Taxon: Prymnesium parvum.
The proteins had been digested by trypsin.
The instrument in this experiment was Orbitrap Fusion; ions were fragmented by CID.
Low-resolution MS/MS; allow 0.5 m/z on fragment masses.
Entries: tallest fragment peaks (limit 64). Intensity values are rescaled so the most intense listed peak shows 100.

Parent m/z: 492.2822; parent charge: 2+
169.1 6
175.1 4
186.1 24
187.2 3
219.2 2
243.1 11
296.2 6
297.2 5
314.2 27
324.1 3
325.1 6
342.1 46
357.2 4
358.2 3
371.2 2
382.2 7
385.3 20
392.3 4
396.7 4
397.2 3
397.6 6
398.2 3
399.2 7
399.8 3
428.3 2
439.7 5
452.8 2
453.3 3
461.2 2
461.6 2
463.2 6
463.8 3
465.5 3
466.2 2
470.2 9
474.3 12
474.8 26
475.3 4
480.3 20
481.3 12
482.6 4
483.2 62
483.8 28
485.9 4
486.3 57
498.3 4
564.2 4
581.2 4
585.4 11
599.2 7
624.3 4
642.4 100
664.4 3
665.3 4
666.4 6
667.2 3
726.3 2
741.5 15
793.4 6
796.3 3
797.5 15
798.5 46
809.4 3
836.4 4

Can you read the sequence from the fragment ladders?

With m/z 492.2822 and charge 2+, the precursor has a neutral mass of 982.550 Da.

We read the y series from the C-terminus, starting from water plus a proton (19.018):
y1 175.1: +156.1 = R
y3 385.3: +210.2 = a gap consistent with L/I + P
y4 486.3: +101.0 = T
y5 585.4: +99.1 = V
y6 642.4: +57.0 = G
y7 741.5: +99.1 = V
y8 798.5: +57.0 = G
Difference between MH+ and the last y ion: 185.1 = a gap consistent with A + N, or G + K/Q

Beginning at a proton (1.007), read the b ions from the N-terminus:
b2 186.1: +185.1 = a gap consistent with A + N, or G + K/Q
b3 243.1: +57.0 = G
b4 342.1: +99.0 = V
b5 399.2: +57.1 = G
b6 498.3: +99.1 = V
b7 599.2: +100.9 = T
b9 809.4: +210.2 = a gap consistent with L/I + P
Subtracting water and the last b ion from MH+: 156.1 = R

That gives {185.1}GVGVT{210.2}R; these steps do not settle the rest.

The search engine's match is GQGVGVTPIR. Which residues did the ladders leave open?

185.1: GQ, 185.080 by calculation
210.2: PI, 210.137 by calculation
The peptide's calculated mass is 982.556 Da.

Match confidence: very high, 99%
Annotation:
175.1  y1
385.3  y3
486.3  y4
585.4  y5
642.4  y6
741.5  y7
798.5  y8
186.1  b2
243.1  b3
342.1  b4
399.2  b5
498.3  b6
599.2  b7
809.4  b9
624.3  y6-H2O
169.1  b2-NH3
325.1  b4-NH3
382.2  b5-NH3
480.3  b6-H2O
581.2  b7-H2O
314.2  a4
483.2  precursor-H2O^2